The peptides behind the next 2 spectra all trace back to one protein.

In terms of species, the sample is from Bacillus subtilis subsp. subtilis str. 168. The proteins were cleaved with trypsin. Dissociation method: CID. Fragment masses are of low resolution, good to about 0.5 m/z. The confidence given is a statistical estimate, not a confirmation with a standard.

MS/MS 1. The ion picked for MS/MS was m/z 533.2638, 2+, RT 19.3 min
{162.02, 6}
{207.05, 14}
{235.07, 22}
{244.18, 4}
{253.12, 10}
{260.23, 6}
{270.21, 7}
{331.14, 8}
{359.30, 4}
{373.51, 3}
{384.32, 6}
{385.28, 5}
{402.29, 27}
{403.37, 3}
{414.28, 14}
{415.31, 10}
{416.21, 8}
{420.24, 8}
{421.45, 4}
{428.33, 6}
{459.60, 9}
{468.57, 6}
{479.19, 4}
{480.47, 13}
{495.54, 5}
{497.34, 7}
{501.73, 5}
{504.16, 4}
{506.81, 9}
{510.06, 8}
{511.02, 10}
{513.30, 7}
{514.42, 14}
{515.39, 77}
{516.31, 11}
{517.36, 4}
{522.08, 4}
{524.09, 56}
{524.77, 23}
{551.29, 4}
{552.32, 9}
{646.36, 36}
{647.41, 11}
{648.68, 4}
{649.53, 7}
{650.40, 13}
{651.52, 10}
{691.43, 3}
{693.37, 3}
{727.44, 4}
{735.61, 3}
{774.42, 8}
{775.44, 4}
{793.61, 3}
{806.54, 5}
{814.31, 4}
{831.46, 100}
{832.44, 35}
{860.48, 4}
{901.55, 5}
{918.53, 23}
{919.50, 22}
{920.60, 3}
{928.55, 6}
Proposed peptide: FSGQDEAALK
Chance of being right: 0.99
Identified fragments:
y2 260.23
y3 331.14
y4 402.29
y6 646.36
y7 774.42
y8 831.46
y9 918.53
b2 235.07
b4 420.24
b9 919.50
y4-H2O 384.32
y5-H2O 513.30
y5-NH3 514.42
a2 207.05
precursor-H2O 2+ 524.09
y4 isotope 403.37
y6 isotope 647.41
y7 isotope 775.44
y8 isotope 832.44
b9 isotope 920.60

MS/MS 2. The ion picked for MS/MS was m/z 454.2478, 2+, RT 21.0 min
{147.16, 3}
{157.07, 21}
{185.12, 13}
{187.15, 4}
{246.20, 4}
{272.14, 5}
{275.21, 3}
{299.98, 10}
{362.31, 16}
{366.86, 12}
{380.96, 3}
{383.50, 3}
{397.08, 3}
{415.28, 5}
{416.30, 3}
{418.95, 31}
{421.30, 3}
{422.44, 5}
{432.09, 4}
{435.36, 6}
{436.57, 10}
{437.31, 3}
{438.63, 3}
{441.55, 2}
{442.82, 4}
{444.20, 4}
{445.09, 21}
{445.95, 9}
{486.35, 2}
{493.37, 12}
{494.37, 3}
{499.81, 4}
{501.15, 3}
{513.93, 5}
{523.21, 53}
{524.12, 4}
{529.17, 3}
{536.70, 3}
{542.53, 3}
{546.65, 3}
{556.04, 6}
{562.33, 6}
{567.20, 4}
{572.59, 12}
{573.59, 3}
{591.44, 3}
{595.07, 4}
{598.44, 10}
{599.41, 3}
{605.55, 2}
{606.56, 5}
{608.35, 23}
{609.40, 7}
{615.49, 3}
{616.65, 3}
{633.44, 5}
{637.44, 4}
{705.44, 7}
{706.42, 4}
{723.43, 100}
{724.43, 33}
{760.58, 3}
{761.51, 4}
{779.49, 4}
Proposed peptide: ALDDAFKK
Chance of being right: 0.99
Identified fragments:
y1 147.16
y2 275.21
y3 422.44
y4 493.37
y5 608.35
y6 723.43
y6 2+ 362.31
y7 2+ 418.95
b2 185.12
b3 299.98
b4 415.28
b5 486.35
b6 633.44
b7 761.51
y6-H2O 705.44
a2 157.07
a3 272.14
precursor-H2O 2+ 445.09
y4 isotope 494.37
y5 isotope 609.40
y6 isotope 724.43

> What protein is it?
Trigger factor (tig, P80698).

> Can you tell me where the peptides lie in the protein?
ALDDAFKK (27-34), FSGQDEAALK (337-346).

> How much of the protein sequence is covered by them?
18 of its 424 residues (4%).